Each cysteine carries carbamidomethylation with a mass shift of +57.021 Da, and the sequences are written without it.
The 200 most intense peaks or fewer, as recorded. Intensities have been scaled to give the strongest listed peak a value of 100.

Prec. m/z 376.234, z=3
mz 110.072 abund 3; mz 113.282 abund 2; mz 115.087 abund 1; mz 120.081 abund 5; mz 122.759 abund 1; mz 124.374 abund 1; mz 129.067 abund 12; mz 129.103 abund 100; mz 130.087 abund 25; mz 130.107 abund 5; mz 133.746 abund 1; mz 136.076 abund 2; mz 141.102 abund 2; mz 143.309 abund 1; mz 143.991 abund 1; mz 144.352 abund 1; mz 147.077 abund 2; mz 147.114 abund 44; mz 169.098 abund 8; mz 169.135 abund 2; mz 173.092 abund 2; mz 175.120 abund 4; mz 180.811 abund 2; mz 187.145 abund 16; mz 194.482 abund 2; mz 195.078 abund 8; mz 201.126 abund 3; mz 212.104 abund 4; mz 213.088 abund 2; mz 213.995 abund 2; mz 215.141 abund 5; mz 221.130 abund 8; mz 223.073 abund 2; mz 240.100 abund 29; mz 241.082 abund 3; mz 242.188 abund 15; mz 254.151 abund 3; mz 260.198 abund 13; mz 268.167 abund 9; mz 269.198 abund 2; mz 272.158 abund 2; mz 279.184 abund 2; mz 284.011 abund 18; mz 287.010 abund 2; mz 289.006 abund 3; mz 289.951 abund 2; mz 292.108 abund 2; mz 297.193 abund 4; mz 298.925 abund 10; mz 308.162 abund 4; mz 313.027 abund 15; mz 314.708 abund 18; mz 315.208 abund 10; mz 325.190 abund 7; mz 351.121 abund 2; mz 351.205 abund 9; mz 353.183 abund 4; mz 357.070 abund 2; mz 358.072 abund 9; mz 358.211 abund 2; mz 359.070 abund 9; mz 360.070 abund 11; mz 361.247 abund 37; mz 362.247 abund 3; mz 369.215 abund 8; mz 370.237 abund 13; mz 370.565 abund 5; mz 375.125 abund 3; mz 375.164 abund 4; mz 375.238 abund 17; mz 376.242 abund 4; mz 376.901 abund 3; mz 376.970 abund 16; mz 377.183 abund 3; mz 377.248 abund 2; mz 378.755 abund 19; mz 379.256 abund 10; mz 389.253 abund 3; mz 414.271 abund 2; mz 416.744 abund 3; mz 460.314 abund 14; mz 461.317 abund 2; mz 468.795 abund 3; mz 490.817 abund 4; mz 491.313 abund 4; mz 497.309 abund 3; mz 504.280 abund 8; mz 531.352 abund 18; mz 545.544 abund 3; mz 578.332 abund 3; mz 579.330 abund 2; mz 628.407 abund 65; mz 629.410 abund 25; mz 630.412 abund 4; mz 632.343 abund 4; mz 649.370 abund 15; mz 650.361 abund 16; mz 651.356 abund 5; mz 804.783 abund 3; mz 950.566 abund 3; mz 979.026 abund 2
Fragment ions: 147.114 = y1; 260.198 = y2; 361.247 = y3; 460.314 = y4; 531.352 = y5; 628.407 = y6; 314.708 = y6^2+; 378.755 = y7^2+; 129.103 = y1-H2O; 130.087 = y1-NH3; 242.188 = y2-H2O; 490.817 = y9-NH3^2+; 240.100 = b2-H2O; 241.082 = b2-NH3; 353.183 = b3-H2O; 578.332 = b5-H2O; 649.370 = b6-H2O; 650.361 = b6-NH3; 325.190 = b6-H2O^2+; 141.102 = int PA-CO; 169.098 = int PA; 187.145 = int TI-CO; 201.126 = int VT; 215.141 = int TI; 268.167 = int PAV; 297.193 = int KPA; 369.215 = int PAVT; 130.107 = y1-H2O M+1; 315.208 = y6^2+ M+1; 362.247 = y3 M+1; 379.256 = y7^2+ M+1; 461.317 = y4 M+1; 629.410 = y6 M+1; 630.412 = y6 M+2
Possible peptides:
  Q(deam)QIKPAVTIK (weak)
  QQ(deam)IKPAVTIK (weak)
Species: Homo sapiens | Neutral mass: 1125.680 Da

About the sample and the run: The sample comes from Homo sapiens. The enzyme used for digestion was trypsin. Ions fragmented via HCD.